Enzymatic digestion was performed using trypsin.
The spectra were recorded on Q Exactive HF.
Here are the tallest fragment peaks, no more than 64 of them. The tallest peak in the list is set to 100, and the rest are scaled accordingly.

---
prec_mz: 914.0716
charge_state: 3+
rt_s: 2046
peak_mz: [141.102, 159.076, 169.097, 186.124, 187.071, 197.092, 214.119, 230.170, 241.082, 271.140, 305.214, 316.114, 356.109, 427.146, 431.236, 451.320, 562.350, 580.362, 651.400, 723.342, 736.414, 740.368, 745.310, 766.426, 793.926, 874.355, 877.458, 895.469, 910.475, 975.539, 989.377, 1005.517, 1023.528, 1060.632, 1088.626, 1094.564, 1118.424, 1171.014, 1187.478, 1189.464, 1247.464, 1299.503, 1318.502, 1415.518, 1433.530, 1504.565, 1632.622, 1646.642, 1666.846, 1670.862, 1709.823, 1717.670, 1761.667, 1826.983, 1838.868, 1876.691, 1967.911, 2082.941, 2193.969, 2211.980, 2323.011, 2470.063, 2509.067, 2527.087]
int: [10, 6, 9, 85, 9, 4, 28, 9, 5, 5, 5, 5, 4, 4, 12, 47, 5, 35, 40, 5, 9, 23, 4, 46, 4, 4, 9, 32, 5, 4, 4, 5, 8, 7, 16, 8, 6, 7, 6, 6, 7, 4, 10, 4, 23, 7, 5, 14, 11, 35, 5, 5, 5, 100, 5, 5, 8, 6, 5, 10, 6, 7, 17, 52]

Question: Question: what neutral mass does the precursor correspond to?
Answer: The value is 2739.193 Da, the product of (m/z − 1.00728) and 3.

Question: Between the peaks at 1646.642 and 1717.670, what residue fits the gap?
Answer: Observed 71.028, residue mass 71.037, matched to alanine (A).

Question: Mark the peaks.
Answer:
  451.320 y(1) +K(tmtpro)
  580.362 y(2) +E
  651.400 y(3) +A
  766.426 y(4) +D
  895.469 y(5) +E
  1023.528 y(6) +Q
  1094.564 y(7) +A
  1709.823 y(13)
  1838.868 y(14) +E
  1967.911 y(15) +E
  2082.941 y(16) +D
  2211.980 y(17) +E
  1171.014 y(18)++ +E
  2470.063 y(19) +E
  2527.087 y(20) +G
  214.119 b(2) +NV
  271.140 b(3) +G
  1187.478 b(10)
  1646.642 b(15)
  1717.670 b(16) +A
  562.350 y(2)-H2O
  877.458 y(5)-H2O
  1005.517 y(6)-H2O
  2193.969 y(17)-H2O
  2323.011 y(18)-H2O
  2509.067 y(20)-H2O
  197.092 b(2)-NH3
  186.124 a(2)
  159.076 int SA
  187.071 int GE
  316.114 int GEE
  305.214 tag ion

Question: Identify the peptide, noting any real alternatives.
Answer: NVGEEEDEERGSAEDAQEDAEK(tmtpro)
How sure: firm

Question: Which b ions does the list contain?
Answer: b2, b3, b10, b15 and b16.